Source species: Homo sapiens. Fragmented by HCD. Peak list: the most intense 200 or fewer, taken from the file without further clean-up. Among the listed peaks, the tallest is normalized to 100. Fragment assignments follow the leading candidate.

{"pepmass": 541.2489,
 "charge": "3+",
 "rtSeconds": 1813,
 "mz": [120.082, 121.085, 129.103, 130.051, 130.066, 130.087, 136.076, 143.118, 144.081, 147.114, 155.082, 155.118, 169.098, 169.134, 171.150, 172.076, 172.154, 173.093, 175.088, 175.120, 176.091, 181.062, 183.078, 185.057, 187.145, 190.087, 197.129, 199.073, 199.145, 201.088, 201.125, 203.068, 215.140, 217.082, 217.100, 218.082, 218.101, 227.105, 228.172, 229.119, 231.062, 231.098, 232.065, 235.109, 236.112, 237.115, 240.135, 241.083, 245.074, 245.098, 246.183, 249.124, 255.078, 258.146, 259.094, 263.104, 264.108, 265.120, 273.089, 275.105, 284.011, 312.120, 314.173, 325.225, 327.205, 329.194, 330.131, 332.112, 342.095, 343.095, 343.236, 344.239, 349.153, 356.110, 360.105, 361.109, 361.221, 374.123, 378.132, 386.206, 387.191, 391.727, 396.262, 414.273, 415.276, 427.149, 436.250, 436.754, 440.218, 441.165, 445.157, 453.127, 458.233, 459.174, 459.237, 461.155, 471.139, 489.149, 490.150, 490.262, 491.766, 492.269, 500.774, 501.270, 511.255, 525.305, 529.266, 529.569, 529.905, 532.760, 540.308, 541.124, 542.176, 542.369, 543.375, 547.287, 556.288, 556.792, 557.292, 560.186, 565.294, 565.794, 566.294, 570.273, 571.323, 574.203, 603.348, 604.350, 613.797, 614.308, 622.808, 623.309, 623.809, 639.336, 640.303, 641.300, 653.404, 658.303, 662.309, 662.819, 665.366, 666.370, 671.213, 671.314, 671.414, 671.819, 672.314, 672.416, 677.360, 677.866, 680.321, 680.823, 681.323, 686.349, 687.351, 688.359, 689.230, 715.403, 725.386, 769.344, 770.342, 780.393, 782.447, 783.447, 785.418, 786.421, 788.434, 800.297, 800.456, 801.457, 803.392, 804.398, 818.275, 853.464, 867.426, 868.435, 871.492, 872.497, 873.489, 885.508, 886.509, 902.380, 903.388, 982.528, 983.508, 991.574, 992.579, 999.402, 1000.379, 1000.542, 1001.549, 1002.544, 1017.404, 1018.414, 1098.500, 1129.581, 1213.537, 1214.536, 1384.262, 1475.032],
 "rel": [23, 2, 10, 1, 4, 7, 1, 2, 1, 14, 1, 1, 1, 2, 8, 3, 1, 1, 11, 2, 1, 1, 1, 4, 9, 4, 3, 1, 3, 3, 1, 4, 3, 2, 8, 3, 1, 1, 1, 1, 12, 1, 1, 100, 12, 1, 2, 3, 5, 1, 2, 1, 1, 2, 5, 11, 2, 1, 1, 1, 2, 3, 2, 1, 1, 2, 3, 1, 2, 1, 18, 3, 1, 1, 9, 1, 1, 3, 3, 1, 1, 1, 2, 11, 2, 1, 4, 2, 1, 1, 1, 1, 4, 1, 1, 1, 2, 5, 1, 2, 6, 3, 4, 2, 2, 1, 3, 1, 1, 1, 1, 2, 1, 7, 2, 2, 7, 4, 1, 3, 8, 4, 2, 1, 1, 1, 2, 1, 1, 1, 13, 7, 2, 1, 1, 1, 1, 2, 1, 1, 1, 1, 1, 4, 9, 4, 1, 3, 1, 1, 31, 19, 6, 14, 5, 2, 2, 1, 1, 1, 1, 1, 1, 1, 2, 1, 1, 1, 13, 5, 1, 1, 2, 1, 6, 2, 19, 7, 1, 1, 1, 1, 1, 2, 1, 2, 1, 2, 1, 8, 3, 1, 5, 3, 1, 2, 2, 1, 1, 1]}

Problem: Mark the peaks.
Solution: a2 = 235.109; y12^2 = 680.321; Imm-F = 120.082; y12^2 13C = 680.823; y8 = 871.492; y3 = 343.236; y1 = 147.114; y7 = 800.456; y11^2 = 622.808; internal DD = 231.062; a2 13C = 236.112; b2 = 263.104; y4 = 414.273; y1-H2O = 129.103; y6 = 671.414; internal DDE = 360.105; y9 = 1000.542; y10^2 = 565.294; y10-H2O^2 = 556.288; y1-NH3 = 130.087; y8 13C = 872.497; y11^2 13C = 623.309; y12^2 13C2 = 681.323; y9-H2O^2 = 491.766; internal DDEE = 489.149; internal EE = 259.094; y7 13C = 801.457; y10-H2O^2 13C = 556.792; internal DD-CO = 203.068; y9^2 = 500.774; y10^2 13C = 565.794; y12-H2O^2 13C = 671.819; y12-H2O^2 = 671.314; y8^2 = 436.250; internal DEE = 374.123; y9 13C = 1001.549; y6 13C = 672.416; internal EE-H2O = 241.083; y9-H2O^2 13C = 492.269; b3 = 378.132; internal EEA-H2O = 312.120; y3 13C = 344.239; internal EEA = 330.131; internal PV = 197.129; internal EA = 201.088; internal DDE-H2O = 342.095; internal PV-CO = 169.134; internal EK-H2O = 240.135; y4 13C = 415.276; y2 = 246.183; y4-H2O = 396.262; y10^2 13C2 = 566.294; y8^2 13C = 436.754; internal EK = 258.146; y9-H2O = 982.528; b2 13C = 264.108; y10 = 1129.581; y11^2 13C2 = 623.809; Imm-F 13C = 121.085; y10-H2O^2 13C2 = 557.292; y6-H2O^2 = 327.205; y9-NH3 = 983.508; y12-H2O^2 13C2 = 672.314; internal DDE 13C = 361.109; y7-H2O^2 = 391.727; internal DDE-H2O 13C = 343.095; y7-H2O = 782.447; internal DEEA = 445.157; internal DDEE 13C = 490.150; internal EE-CO = 231.098; y6-H2O = 653.404; internal AP = 169.098; y3-H2O = 325.225; internal EA-H2O = 183.078; internal EEK = 387.191; internal EEAE = 459.174; internal DD 13C = 232.065; y9 13C2 = 1002.544; internal DEE-H2O = 356.110; y11-H2O^2 = 613.797; internal EA-CO = 173.093; y2-H2O = 228.172; y7-H2O 13C = 783.447; a2 13C2 = 237.115

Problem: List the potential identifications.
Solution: DFDDEEAEEKAPVK
ID confidence: 99%

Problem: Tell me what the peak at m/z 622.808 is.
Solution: The ion y11^2 accounts for m/z 622.808: the last 11 residues (DEEAEEKAPVK), charge 2+.